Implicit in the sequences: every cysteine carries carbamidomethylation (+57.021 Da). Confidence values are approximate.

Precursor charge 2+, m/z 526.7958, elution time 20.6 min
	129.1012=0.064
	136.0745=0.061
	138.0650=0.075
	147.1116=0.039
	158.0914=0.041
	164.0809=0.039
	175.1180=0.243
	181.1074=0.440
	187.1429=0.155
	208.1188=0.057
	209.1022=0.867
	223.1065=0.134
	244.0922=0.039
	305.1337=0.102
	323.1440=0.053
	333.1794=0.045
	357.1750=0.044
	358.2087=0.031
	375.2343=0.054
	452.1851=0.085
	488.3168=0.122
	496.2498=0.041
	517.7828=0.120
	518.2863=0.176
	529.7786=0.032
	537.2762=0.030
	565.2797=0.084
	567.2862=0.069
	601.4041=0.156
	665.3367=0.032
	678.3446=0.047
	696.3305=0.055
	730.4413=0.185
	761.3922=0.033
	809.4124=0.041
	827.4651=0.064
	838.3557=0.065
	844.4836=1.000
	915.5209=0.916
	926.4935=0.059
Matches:
#1 HANEILTVR - almost certain, 99%
Monoisotopic mass: 1051.5774 Da
Matched intensity: 77%
Backbone bonds with an ion: 7 of 8
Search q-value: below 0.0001
Protein match: Ectopic P granules protein 2 (epg-2, Q95XR4)
Position in protein: 465-473
Precursor neutral mass: 1051.577 Da
Residues the ladder does not order: T7-V8
Annotated peaks: 158.0914 = y1-NH3, 175.1180 = y1, 181.1074 = a2, 209.1022 = b2, 244.0922 = internal NE, 305.1337 = b3-H2O, 323.1440 = b3, 357.1750 = internal NEI, 358.2087 = y3-NH3, 375.2343 = y3, 452.1851 = b4, 488.3168 = y4, 517.7828 = p-H2O 2+, 601.4041 = y5, 730.4413 = y6, 761.3922 = b7-H2O, 827.4651 = y7-NH3, 844.4836 = y7, 915.5209 = y8

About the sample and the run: Taxon: Caenorhabditis elegans. Experimental condition: material: embryos; treatment: heat stress (26 °C); extract: GFP-Trap immunoprecipitation. Enzyme used for proteolysis: trypsin. Data were collected with HCD fragmentation on Orbitrap Exploris 480.